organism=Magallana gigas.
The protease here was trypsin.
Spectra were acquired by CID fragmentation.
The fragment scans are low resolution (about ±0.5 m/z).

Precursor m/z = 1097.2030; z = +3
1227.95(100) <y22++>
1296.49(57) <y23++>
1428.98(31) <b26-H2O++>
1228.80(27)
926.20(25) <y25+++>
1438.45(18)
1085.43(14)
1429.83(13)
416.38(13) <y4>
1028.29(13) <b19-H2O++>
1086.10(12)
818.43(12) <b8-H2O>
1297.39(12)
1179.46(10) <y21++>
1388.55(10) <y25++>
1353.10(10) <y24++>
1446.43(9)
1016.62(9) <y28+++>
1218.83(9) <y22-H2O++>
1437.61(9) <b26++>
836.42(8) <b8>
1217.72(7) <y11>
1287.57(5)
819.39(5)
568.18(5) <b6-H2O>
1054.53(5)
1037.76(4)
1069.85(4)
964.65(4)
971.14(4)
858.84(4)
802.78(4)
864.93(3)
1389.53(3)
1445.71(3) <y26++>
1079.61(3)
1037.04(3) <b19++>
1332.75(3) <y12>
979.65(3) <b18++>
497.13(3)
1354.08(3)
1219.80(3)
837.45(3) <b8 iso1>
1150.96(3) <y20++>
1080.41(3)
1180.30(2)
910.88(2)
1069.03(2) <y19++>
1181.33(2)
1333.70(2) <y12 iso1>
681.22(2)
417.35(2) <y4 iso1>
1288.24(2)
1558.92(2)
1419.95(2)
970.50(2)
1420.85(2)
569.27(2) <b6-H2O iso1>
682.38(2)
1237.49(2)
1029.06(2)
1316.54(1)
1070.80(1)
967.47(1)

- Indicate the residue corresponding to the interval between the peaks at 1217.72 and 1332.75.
  Gap: 115.03 | Match: aspartate (D) | Residue mass: 115.03

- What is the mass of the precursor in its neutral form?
  3288.587 Da [(m/z − 1.00728) × 3].

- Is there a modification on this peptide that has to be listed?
  Nope.

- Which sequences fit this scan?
  ENGVDAIHPGYGFLSERDDFAQQVLDAGIR [firm]

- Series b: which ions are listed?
  b8, b18, b19 and b26.

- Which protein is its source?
  pyruvate carboxylase (CGI_10017251, K1QHI5), residues 293 to 322; number of other genes with the same peptide: 1.